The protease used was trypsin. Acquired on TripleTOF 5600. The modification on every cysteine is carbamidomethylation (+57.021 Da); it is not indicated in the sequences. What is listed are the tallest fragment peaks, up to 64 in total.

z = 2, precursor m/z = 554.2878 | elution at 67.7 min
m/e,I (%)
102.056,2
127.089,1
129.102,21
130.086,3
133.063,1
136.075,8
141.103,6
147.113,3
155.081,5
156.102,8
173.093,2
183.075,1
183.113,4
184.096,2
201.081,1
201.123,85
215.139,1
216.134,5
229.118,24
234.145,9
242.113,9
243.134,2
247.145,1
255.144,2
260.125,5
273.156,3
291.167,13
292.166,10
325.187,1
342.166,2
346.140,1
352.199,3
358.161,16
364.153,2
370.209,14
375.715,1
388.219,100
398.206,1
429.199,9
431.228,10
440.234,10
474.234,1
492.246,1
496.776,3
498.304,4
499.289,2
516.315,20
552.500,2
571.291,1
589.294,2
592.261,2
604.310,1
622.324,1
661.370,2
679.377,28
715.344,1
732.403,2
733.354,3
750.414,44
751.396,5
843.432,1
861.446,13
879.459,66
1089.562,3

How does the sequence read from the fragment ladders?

At charge 2+, a precursor m/z of 554.2878 gives a neutral mass of 1106.561 Da.

y series, C-terminal end first, starting from the mass of water plus a proton (19.018):
y1 147.113: +128.095 = K
y2 234.145: +87.032 = S
y3 291.167: +57.022 = G
y4 388.219: +97.052 = P
y5 516.315: +128.096 = K
y6 679.377: +163.062 = Y
y7 750.414: +71.037 = A
y8 879.459: +129.045 = E
From the last y ion to the whole peptide (MH+): 228.11 = a gap that could be D + L/I, or E + V, or M + P

b series, N-terminal residue first, counted from a proton (1.007):
b2 229.118: +228.111 = a gap that could be D + L/I, or E + V, or M + P
b3 358.161: +129.043 = E
b4 429.199: +71.038 = A
b5 592.261: +163.062 = Y

Result: <228.111>EAYKPGSK, incomplete where a mass is shown.

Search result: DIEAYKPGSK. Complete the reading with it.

- DI: calculated 228.111, observed 228.111
The peptide's calculated mass is 1106.561 Da.

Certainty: confident, 99%
Ion assignments: 102.056 -> imm E; 129.102 -> y1-H2O; 130.086 -> y1-NH3; 136.075 -> imm Y; 147.113 -> y1; 155.081 -> int. PG; 201.123 -> a2; 215.139 -> int. IE-CO; 216.134 -> y2-H2O; 229.118 -> b2; 234.145 -> y2; 242.113 -> int. PGS; 243.134 -> int. IE; 273.156 -> y3-H2O; 291.167 -> y3; 292.166 -> int. YK; 346.140 -> int. EAY-H2O; 358.161 -> b3; 364.153 -> int. EAY; 370.209 -> y4-H2O; 375.715 -> y7^2; 388.219 -> y4; 429.199 -> b4; 431.228 -> y8-H2O^2; 440.234 -> y8^2; 492.246 -> int. EAYK; 496.776 -> y9^2; 498.304 -> y5-H2O; 499.289 -> y5-NH3; 516.315 -> y5; 592.261 -> b5; 661.370 -> y6-H2O; 679.377 -> y6; 732.403 -> y7-H2O; 750.414 -> y7; 861.446 -> y8-H2O; 879.459 -> y8